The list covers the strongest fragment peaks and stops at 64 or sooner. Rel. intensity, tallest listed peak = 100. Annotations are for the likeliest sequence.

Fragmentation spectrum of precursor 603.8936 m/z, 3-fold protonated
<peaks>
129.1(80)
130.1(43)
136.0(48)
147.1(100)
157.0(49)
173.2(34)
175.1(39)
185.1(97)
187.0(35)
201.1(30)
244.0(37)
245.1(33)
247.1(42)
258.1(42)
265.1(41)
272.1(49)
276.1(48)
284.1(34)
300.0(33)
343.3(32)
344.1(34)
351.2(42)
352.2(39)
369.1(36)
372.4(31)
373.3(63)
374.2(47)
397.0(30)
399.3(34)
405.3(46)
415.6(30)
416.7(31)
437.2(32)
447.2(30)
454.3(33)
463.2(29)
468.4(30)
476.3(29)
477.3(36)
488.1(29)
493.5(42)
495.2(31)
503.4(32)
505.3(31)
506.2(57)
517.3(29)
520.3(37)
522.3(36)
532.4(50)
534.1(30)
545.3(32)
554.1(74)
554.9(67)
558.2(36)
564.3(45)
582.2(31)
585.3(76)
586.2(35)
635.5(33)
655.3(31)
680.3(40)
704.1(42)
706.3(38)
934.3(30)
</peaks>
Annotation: 147.1 = y1, 276.1 = y2, 405.3 = y3, 520.3 = y4, 265.1 = a2, 136.0 = Y immonium
Best hit: EYVSNDATQS[Phospho]DDEEK
Certainty: about even
Could also be: EY[Phospho]VSNDATQSDDEEK [less likely]; EYVS[Phospho]NDATQSDDEEK [less likely]
The peaks do not settle the modification site.
From protein: WD repeat-containing protein 44 (Wdr44, Q6NVE8)
Neutral mass: 1808.659 Da

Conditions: The sample originates from Mus musculus. Data acquired on Orbitrap Fusion Lumos. Fragment tolerance: 0.5 m/z.